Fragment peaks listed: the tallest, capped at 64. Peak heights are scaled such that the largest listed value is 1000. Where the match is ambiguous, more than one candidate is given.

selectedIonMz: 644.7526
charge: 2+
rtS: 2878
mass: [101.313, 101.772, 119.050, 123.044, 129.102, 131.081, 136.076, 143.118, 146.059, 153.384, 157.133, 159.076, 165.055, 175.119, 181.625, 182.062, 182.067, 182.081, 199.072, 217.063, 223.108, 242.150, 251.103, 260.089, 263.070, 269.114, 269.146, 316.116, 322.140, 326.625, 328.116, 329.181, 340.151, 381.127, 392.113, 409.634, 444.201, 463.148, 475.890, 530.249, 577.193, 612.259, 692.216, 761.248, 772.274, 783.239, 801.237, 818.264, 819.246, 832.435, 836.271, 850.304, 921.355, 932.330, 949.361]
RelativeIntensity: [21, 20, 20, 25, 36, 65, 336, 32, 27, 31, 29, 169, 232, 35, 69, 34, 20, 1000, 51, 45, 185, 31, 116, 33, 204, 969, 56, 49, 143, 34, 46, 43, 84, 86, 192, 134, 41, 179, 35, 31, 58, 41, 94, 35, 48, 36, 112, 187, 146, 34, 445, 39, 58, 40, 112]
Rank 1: M[+15.9949]DEANDSGLASY
Reliability: 99%
Formula: C51H77N13O24S
Monoisotopic mass: 1287.4925 Da
Share of listed intensity explained: 75%
Residues the ladder does not order: M1-D2, S7-G8
Annotation:
131.081  int. AS-CO
136.076  imm Y
159.076  int. AS
182.081  y1
199.072  b2-CH4SO
242.150  int. GLA
251.103  y2-H2O
260.089  int. DSG
263.070  b2
269.114  y2
316.116  int. DEA
322.140  y3-H2O
328.116  b3-CH4SO
329.181  int. SGLA
340.151  y3
392.113  b3
463.148  b4
577.193  b5
692.216  b6
761.248  b7-H2O
772.274  b8-CH4SO
818.264  b8-H2O
819.246  b8-NH3
836.271  b8
932.330  b9-NH3
949.361  b9

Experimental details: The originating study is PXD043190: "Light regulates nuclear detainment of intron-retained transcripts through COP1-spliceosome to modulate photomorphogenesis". Sample species: Arabidopsis thaliana. Sample conditions: genotype: DCS1 overexpression (YFP tag); treatment: immunoprecipitation bait DCS1 (YFP tag). Proteolysis: trypsin. How were the spectra acquired? On Orbitrap Fusion, using HCD.